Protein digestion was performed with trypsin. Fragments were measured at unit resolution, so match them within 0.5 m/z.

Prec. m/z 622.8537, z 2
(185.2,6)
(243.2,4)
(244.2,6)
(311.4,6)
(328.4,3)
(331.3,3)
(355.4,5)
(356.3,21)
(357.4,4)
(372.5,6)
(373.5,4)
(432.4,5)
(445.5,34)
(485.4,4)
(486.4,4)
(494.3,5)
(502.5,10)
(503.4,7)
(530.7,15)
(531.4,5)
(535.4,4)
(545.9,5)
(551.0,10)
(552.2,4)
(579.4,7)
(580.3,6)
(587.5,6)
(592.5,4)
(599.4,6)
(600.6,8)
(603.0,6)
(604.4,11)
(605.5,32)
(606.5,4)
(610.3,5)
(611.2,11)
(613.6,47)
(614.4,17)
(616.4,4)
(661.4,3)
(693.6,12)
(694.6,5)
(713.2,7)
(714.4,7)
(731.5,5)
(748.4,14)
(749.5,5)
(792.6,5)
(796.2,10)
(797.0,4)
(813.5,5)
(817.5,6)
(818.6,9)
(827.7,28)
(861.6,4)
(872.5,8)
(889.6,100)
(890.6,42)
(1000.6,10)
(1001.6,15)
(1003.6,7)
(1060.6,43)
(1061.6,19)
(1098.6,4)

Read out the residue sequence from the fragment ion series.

The neutral mass of the precursor (m/z 622.8537, 2+) is 1243.693 Da.

y series, C-terminal residue first, counted from water plus a proton (19.018):
y(n) 331.3: +312.3 = a mass that would fit R + R
y(n) 432.4: +101.1 = T
y(n) 579.4: +147.0 = F
y(n) 693.6: +114.2 = N
y(n) 792.6: +99.0 = V
y(n) 889.6: +97.0 = P
y(n) 1003.6: +114.0 = N
y(n) 1060.6: +57.0 = G
End of the y ladder to MH+: 184.1 = a gap (could be A + L/I, or P + S, in either order)

b ladder as read from the N-terminus, with a proton (1.007) as the base:
b2 185.2: +184.2 = a gap (could be A + L/I, or P + S, in either order)
b4 356.3: +171.1 = a gap (could be G + N, in either order)
b(n) 813.5: +457.2 = unidentified residues
b(n) 1098.6: +285.1 = a gap (could be E + R, or V + W, in either order)
Spacing between the final b ion and MH+ minus water: 128.1 = K/Q

The complement of y 331.3 lies 184.2 from b 1098.6: a gap (could be A + L/I, or P + S, in either order)

From these steps alone: <gap 184.2>GNPVNFT<gap 184.2>(K/Q).

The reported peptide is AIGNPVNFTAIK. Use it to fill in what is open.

AI accounts for the 184.2 gap (calc. 184.121).
AI accounts for the 184.2 gap (calc. 184.121).
The whole peptide comes to 1243.692 Da, against 1243.693 measured.

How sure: near certain, 99%
Identified fragments:
b2 185.2
y2-NH3 243.2
y3 331.3
b4 356.3
b4 isotope 357.4
y4 432.4
y8²⁺ 445.5
y9²⁺ 502.5
y10²⁺ 530.7
y5 579.4
y11²⁺ 587.5
precursor-H2O²⁺ 613.6
y6 693.6
y6 isotope 694.6
y7 792.6
b8 813.5
y8-NH3 872.5
y8 889.6
y8 isotope 890.6
y9 1003.6
y10 1060.6
y10 isotope 1061.6
b11 1098.6